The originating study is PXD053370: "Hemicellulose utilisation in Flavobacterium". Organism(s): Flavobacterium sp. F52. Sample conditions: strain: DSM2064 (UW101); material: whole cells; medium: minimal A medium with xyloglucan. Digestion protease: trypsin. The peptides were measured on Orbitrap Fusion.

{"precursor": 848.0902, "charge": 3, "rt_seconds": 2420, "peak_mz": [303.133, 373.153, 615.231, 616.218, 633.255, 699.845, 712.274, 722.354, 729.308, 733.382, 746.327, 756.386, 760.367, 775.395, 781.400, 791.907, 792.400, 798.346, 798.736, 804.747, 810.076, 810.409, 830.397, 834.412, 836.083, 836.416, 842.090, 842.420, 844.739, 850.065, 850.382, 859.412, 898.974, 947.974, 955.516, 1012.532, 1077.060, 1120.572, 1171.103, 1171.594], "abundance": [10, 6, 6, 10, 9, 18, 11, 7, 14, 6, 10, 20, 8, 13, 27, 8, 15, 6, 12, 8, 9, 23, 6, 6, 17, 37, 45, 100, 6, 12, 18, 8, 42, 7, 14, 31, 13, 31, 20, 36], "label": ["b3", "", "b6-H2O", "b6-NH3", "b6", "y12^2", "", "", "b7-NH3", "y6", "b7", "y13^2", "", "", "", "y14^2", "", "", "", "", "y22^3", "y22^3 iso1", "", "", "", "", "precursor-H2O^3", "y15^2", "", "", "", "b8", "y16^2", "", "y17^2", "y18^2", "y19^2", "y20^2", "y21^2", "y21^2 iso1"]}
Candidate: NSTSENLITAINDHLSVTEEQVK
Reliability: firm
Modifications: none; Monoisotopic mass: 2541.2558 Da; Precursor error: -2.8 ppm; Explained intensity: 69%; Backbone bonds with an ion: 12 of 22; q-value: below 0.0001